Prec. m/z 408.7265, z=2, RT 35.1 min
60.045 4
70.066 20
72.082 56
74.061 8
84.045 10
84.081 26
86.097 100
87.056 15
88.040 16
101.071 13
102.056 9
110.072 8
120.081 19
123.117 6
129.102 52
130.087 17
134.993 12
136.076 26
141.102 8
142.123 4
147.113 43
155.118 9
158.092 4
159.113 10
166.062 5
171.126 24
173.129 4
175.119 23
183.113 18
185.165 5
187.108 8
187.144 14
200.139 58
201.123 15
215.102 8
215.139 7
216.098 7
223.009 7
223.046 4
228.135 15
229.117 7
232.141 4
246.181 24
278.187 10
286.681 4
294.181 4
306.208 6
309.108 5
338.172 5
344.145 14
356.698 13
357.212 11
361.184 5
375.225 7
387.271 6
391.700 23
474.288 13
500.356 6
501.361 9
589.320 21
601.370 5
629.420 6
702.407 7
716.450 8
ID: NLDVEVK
Confidence: 99%
Modifications: none | Molecular formula: C35H61N9O13 | Theoretical neutral mass: 815.4389 Da | Explained intensity: 59% | Cleavages seen: 6 of 6 | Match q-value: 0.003 | Residues the ladder does not order: none
Peak assignments:
72.08 immonium V
84.05 immonium E-H2O
84.08 immonium K-NH3
86.10 immonium L/I
87.06 a1+
88.04 immonium D
102.06 immonium E
129.10 y1-H2O+
130.09 y1-NH3+
147.11 y1+
187.11 int(DV-CO)
200.14 a2+
201.12 int(LD-CO)
215.10 int(DV)
228.14 b2+
229.12 int(LD)
246.18 y2+
344.15 int(DVE)
357.21 y3-H2O+
375.23 y3+
474.29 y4+
589.32 y5+
702.41 y6+

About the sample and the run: The digestion used trypsin. The fragmentation method was HCD, and the measurements were made on Q Exactive HF-X.